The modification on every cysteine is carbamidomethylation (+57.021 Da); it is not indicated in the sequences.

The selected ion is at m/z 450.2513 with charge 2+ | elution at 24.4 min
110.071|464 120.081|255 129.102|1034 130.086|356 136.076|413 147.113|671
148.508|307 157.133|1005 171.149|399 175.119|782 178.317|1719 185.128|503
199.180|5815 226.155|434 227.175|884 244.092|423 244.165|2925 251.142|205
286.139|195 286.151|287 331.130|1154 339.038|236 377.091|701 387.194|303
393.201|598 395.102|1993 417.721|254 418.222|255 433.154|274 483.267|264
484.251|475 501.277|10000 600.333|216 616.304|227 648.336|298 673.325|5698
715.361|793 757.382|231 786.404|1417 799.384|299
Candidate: LIGDPTQR (0.99)
PTMs: none
Molecular formula: C38H66N12O13
Calculated monoisotopic mass: 898.4872 Da
Error: +0.9 ppm
Explained intensity: 59%
Precursor neutral mass: 898.488 Da
Peak assignments: y1 (175.12); a2 (199.18); b2 (227.18); y4(2+) (251.14); int(IGD) (286.14); y2-NH3 (286.15); y3-NH3 (387.19); y4-H2O (483.27); y4-NH3 (484.25); y4 (501.28); y5 (616.30); y6 (673.33); y7 (786.40)

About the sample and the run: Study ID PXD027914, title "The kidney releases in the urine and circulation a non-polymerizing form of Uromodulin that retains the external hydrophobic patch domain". Conditions of this sample: organism: Homo sapiens; method: Orbitrap Fusion Lumos, trypsin digest, EThcD. Proteins were subjected to digestion with trypsin. How were the ions fragmented? By HCD.